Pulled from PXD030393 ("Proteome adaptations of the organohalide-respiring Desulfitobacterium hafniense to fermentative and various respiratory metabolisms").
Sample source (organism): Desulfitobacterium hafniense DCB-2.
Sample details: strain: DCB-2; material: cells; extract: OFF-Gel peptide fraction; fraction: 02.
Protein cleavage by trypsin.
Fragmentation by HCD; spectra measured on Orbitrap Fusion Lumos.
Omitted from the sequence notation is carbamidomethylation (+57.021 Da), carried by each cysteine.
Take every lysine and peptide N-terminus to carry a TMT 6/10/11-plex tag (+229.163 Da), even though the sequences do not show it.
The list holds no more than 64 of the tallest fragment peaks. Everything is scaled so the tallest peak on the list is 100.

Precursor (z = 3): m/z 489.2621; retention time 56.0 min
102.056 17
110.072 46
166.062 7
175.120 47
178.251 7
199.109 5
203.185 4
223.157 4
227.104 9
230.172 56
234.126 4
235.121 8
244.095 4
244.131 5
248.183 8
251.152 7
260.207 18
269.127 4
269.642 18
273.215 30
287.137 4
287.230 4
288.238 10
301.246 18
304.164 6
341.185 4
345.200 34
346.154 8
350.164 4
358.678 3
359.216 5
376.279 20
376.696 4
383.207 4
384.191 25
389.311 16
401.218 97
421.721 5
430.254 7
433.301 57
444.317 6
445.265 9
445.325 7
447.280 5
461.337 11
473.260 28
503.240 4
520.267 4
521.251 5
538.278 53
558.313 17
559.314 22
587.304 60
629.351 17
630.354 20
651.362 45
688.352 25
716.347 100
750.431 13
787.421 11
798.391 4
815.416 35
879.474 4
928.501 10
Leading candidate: N(+0.98)GANEVIHPER [almost certain]
Calculated mass: 1464.7524 Da
Share of listed intensity explained: 69%
Cleavages seen: 9 of 10
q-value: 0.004
Protein: TrkA-N domain protein (Dhaf_1585, B8FPB0)
Organism: Desulfitobacterium hafniense
Stretches of unproven order: G2-A3
Matched peaks:
102.056 imm(E)
110.072 imm(H)
175.120 y1
199.109 PE-CO internal
223.157 IH-CO internal
227.104 PE internal
230.172 tag ion
235.121 HP internal
244.095 NE internal
251.152 IH internal
269.642 y4++
287.137 y2-NH3
304.164 y2
345.200 b1
383.207 y3-H2O
384.191 y3-NH3
401.218 y3
445.265 a3
473.260 b3
520.267 y4-H2O
521.251 y4-NH3
538.278 y4
587.304 b4
651.362 y5
688.352 a5
716.347 b5
750.431 y6
787.421 a6
798.391 b6-NH3
815.416 b6
879.474 y7
928.501 b7